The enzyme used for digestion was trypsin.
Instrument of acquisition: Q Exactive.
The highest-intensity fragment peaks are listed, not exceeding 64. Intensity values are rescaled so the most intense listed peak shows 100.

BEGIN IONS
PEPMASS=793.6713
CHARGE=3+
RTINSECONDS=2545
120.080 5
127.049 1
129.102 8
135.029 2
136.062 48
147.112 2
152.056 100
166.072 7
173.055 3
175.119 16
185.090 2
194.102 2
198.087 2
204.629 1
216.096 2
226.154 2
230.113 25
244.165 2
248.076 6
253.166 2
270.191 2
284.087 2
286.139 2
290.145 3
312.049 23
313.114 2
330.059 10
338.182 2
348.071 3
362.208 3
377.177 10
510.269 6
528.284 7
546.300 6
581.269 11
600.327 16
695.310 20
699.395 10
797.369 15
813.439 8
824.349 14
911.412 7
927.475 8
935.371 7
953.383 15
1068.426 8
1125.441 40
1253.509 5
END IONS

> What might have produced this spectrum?
IRNS[+79.9663]FVNNTQGDEENGFSDR
Reliability: secure
Runners-up: none in contention

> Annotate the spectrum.
Imm-F at 120.080; internal GD at 173.055; y1 at 175.119; internal NT-18 at 198.087; internal NT at 216.096; internal TQ at 230.113; b2-17 at 253.166; b2 at 270.191; y2 at 290.145; y3 at 377.177; y5 at 581.269; b5-98 at 600.327; y6 at 695.310; b6-98 at 699.395; b6 at 797.369; b7-98 at 813.439; y7 at 824.349; b7 at 911.412; b8-98 at 927.475; y8 at 953.383; y9 at 1068.426; y10 at 1125.441; y11 at 1253.509

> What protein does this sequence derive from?
Rho GTPase-activating protein 5 (Arhgap5, P97393), residues 1122 to 1141.

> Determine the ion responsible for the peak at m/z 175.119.
The peak at m/z 175.119 is y1: the last residue (R), charge 1+.

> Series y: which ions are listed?
y1, y2, y3, y5, y6, y7, y8, y9, y10 and y11.